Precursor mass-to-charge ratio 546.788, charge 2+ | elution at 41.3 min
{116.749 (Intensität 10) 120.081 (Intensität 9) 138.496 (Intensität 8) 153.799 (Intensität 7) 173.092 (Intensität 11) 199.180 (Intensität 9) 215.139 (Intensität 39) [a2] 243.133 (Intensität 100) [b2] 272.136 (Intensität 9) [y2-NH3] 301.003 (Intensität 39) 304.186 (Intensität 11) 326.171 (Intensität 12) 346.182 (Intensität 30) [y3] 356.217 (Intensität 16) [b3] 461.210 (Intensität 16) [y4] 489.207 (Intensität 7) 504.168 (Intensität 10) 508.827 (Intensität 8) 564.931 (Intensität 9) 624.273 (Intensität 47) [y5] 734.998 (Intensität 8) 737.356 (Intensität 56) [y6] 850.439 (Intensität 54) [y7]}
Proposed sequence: IEILYDGNR
Conf.: possible, 50%
Not ruled out: LEILYDGNR [possible, 50%]
Observed mass: 1091.561 Da

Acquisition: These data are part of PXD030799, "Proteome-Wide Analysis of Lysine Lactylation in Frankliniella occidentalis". Sample organism: Frankliniella sp. BIOUG14947-G11. The sample: material: whole insect; extract: anti-lactyllysine immunoaffinity enrichment. Proteolysis: trypsin. MS2 spectra: HCD, acquired on Q Exactive HF.